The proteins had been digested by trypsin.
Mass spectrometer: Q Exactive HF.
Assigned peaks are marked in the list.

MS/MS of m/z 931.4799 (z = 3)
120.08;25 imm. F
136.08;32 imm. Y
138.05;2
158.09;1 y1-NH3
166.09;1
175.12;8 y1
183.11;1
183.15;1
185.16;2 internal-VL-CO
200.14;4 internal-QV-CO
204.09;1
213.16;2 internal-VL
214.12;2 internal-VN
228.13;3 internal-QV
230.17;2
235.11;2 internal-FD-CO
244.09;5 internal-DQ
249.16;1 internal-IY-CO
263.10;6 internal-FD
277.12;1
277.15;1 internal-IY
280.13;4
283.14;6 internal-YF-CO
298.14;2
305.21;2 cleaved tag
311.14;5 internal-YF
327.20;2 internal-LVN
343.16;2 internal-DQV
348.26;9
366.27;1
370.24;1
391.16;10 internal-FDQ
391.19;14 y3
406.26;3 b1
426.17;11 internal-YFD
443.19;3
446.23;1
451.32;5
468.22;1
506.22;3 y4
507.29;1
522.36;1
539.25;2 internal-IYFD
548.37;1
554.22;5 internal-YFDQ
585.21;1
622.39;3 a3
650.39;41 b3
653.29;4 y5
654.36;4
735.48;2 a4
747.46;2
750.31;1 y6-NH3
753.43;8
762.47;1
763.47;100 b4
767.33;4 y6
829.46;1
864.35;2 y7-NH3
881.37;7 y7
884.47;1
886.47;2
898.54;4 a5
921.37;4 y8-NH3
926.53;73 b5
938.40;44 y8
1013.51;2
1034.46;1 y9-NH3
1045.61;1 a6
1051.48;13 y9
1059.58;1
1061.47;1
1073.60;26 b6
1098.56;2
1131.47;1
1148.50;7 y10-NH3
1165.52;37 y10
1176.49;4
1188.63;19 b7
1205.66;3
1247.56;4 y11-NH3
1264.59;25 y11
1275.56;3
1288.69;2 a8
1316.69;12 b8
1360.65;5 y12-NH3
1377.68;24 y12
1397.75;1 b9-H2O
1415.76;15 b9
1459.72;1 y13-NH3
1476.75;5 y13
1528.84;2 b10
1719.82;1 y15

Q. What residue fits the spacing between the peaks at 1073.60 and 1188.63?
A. With a residue mass of 115.03, aspartate (D) matches the gap of 115.03.

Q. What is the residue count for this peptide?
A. The peptide has 21 residues.

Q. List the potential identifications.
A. [TMTpro]-TMIIYFDQVLVNIGNNFDSER
Match confidence: very high, 99%

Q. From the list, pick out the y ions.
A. y1, y3, y4, y5, y6, y7, y8, y9, y10, y11, y12, y13 and y15.

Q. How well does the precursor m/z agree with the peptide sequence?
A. Calculation gives m/z 931.4798, hence an error of +0.1 ppm.